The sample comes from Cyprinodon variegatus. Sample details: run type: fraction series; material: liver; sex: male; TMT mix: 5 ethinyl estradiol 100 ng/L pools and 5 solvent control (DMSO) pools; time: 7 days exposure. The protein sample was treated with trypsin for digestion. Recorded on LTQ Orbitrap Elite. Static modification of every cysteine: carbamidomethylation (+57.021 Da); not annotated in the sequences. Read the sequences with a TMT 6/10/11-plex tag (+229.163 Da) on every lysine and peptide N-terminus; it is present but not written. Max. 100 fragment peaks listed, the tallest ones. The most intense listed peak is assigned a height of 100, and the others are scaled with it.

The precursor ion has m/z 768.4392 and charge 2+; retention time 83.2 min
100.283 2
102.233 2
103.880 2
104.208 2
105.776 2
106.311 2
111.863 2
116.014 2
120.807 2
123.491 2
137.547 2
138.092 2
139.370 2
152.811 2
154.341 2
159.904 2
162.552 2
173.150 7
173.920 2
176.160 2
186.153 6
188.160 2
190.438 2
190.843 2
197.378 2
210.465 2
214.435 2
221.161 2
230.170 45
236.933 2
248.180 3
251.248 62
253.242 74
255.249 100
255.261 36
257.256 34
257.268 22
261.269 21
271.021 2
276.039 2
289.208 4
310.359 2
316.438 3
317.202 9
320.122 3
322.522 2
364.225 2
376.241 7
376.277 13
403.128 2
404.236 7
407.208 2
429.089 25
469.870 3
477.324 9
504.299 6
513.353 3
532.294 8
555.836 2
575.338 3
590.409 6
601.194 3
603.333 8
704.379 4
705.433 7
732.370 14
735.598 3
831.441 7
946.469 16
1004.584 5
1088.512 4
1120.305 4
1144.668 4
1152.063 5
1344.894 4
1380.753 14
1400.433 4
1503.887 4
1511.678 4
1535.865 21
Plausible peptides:
1) SSQAEVDLTK | 0.99
PTMs: only the fixed ones; Elemental formula: C60[13C]8H116N14[15N]2O23; Error: +2.0 ppm; Share of listed intensity explained: 28%; Bonds covered: 9 of 9; Residues the ladder does not order: none
Fragment annotation: 230.170 intact tag; 1535.865 precursor; 946.469 b7; 732.370 b5; 376.277 y1; 317.202 b1; 477.324 y2; 603.333 b4; 532.294 b3; 831.441 b6; 404.236 b2; 376.241 a2; 705.433 y4; 590.409 y3; 504.299 a3; 1004.584 y7; 704.379 a5; 289.208 a1; 575.338 a4